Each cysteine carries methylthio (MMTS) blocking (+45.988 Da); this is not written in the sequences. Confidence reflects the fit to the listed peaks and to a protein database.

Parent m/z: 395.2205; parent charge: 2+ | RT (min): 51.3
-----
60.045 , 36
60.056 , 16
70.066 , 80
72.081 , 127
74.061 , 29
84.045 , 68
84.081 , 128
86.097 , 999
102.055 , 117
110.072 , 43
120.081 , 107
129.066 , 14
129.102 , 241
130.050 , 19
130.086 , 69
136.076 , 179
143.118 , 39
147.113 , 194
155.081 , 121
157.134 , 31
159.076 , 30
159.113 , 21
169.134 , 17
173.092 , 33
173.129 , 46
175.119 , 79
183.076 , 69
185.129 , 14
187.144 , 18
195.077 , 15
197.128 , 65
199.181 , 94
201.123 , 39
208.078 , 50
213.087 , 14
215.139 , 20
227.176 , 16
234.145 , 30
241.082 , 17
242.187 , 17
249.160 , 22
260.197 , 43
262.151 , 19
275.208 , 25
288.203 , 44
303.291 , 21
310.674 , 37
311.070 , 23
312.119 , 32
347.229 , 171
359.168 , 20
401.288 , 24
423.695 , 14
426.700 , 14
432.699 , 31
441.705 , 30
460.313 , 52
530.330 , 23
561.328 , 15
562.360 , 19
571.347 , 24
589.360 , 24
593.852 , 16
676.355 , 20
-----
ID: EAEISLK (confidence 98%)
PTMs: none
Elemental formula: C34H60N8O13
Calculated monoisotopic mass: 788.4280 Da
Explained intensity: 58%
Organism: Mus musculus
Measured neutral mass: 788.426 Da
Order not fixed by the main ion series: E1-A2
Marked peaks: [(60.045, "S immonium"), (84.045, "E-H2O immonium"), (84.081, "K-NH3 immonium"), (86.097, "L/I immonium"), (102.055, "a1"), (129.102, "y1-H2O"), (130.086, "y1-NH3"), (147.113, "y1"), (173.092, "a2"), (173.129, "internal-IS-CO"), (183.076, "b2-H2O"), (201.123, "internal-IS"), (242.187, "y2-H2O"), (260.197, "y2"), (312.119, "b3-H2O"), (347.229, "y3"), (460.313, "y4"), (571.347, "y5-H2O"), (589.360, "y5")]

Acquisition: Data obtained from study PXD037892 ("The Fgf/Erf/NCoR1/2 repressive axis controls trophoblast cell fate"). The biological source of the sample is Mus musculus. Sample conditions: strain: TSGFP trophoblast stem cell line; material: trophoblast stem cells; genotype: Tbl1x-3xFlag overexpression; treatment: PD0325901; dose: 3 µM; extract: anti-FLAG co-immunoprecipitation of nuclear extract, on-bead digest; method: Q Exactive HF. Digestion: trypsin. Fragmented using HCD.